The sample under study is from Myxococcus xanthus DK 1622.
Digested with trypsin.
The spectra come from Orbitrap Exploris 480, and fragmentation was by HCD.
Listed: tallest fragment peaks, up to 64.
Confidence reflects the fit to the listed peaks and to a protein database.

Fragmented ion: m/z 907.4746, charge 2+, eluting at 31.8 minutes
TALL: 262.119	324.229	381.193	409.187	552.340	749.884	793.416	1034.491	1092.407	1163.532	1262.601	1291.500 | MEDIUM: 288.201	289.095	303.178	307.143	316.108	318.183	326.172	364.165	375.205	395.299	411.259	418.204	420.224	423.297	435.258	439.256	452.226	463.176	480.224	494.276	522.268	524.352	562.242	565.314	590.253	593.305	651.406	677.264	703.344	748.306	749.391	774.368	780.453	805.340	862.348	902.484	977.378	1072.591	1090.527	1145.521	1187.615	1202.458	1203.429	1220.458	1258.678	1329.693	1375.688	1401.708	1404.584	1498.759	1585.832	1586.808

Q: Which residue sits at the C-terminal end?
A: Arginine (R)

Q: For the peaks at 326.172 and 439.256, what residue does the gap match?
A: Gap 113.084: leucine or isoleucine (L/I), residue mass 113.084.

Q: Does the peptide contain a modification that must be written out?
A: Yes. To report: deamidation on N13.

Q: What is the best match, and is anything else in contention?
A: VEPLLVEPYALGN[+0.9840]DQR (prob. 98%)

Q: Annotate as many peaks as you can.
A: 303.18 [y2]; 418.20 [y3]; 590.25 [y5]; 703.34 [y6]; 774.37 [y7]; 1034.49 [y9]; 1163.53 [y10]; 1262.60 [y11]; 1375.69 [y12]; 1585.83 [y14]; 793.42 [y14++]; 326.17 [b3]; 439.26 [b4]; 552.34 [b5]; 651.41 [b6]; 780.45 [b7]; 1145.52 [y10-H2O]; 411.26 [a4]; 324.23 [int. PLL]; 423.30 [int. PLLV]

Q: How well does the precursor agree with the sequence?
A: theoretical_mz=907.4702; error=+4.9 ppm.

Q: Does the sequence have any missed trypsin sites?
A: Missed sites: 0.

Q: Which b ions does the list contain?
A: b3, b4, b5, b6 and b7.

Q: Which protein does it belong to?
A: Conserved domain protein (MXAN_3291, Q1D783), residues 223 to 238.